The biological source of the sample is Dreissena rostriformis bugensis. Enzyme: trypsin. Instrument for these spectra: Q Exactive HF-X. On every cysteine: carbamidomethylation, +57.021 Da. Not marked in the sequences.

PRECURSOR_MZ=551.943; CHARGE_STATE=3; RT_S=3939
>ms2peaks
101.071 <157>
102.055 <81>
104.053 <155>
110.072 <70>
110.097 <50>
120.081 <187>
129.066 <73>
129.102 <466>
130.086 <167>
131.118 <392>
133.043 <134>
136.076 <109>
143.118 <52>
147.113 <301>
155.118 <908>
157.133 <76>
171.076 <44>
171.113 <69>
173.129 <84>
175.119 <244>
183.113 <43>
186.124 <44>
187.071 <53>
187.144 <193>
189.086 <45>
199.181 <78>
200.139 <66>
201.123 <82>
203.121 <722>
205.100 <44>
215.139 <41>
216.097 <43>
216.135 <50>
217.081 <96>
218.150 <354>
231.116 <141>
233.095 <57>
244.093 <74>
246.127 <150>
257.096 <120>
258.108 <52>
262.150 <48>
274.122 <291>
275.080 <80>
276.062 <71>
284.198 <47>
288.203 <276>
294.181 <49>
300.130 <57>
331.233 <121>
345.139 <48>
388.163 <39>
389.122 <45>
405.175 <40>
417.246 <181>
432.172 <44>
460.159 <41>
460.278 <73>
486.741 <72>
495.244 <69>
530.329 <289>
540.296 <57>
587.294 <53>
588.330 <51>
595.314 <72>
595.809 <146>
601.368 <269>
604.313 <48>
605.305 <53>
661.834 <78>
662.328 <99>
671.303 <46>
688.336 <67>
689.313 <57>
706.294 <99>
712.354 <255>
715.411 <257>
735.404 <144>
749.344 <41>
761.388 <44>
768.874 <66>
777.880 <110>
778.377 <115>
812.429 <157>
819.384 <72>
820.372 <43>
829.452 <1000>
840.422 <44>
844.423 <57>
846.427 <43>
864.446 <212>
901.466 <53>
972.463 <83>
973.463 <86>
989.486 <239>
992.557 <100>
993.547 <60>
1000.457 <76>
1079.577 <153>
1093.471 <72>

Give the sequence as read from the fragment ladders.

At charge 3+, a precursor m/z of 551.943 gives a neutral mass of 1652.807 Da.

y ladder (C-terminus first), start = water + proton (19.018):
y1 147.113: +128.095 = K
y2 218.150: +71.037 = A
y3 331.233: +113.083 = L/I
y4 460.278: +129.045 = E
y5 588.330: +128.052 = Q
y6 735.404: +147.074 = F
y7 864.446: +129.042 = E
y8 992.557: +128.111 = K
y9 1079.577: +87.020 = S
From the end of the y ladder to the whole peptide (MH+): 574.24 = a stretch of undetermined residues

That gives [574.24]SKEFQELAK; these steps do not settle the rest. Each L may be isoleucine.

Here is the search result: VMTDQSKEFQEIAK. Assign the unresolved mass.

574.24: VMTDQ, 574.242 by calculation
The peptide's calculated mass is 1652.808 Da.

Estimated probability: 99%
Matched peaks: imm(Q) = 101.071; imm(E) = 102.055; imm(M) = 104.053; imm(F) = 120.081; y1-H2O = 129.102; y1-NH3 = 130.086; y1 = 147.113; y2-H2O = 200.139; y2-NH3 = 201.123; a2 = 203.121; y2 = 218.150; b2 = 231.116; y3 = 331.233; int TDQ = 345.139; int EFQ = 405.175; int TDQS = 432.172; y4 = 460.278; y9++ = 540.296; y5 = 588.330; y10-H2O++ = 595.314; y10-NH3++ = 595.809; y10++ = 604.313; y11++ = 661.834; y12++ = 712.354; y6 = 735.404; y13-H2O++ = 768.874; y13++ = 777.880; y13++ isotope = 778.377; y7-H2O = 846.427; y7 = 864.446; y8 = 992.557; y9 = 1079.577